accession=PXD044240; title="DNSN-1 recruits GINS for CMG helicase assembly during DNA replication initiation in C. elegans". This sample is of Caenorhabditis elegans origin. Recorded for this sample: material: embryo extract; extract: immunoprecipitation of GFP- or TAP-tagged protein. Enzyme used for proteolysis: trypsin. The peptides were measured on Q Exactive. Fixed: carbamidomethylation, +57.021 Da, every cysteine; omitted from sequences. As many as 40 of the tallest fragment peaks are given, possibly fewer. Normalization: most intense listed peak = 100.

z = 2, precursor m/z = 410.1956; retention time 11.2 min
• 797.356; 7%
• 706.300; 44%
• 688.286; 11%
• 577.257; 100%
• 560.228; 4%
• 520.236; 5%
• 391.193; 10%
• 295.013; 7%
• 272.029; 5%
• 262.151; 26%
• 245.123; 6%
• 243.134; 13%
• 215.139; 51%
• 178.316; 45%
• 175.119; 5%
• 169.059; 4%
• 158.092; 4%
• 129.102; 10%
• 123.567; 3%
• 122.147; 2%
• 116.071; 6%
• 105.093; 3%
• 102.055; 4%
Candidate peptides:
1. IEEGESR: 95%
Mods: none | Theoretical neutral mass: 818.3770 Da | Precursor error: -0.4 ppm | Matched intensity: 74% | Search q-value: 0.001 | Precursor neutral mass: 818.377 Da
Fragment assignments:
ion	m/z
y5	577.26
a2	215.14
y6	706.30
y2	262.15
b2	243.13
y6-18	688.29
y3	391.19
y2-17	245.12
y1	175.12
y5-17	560.23
imm. E	102.06
y1-17	158.09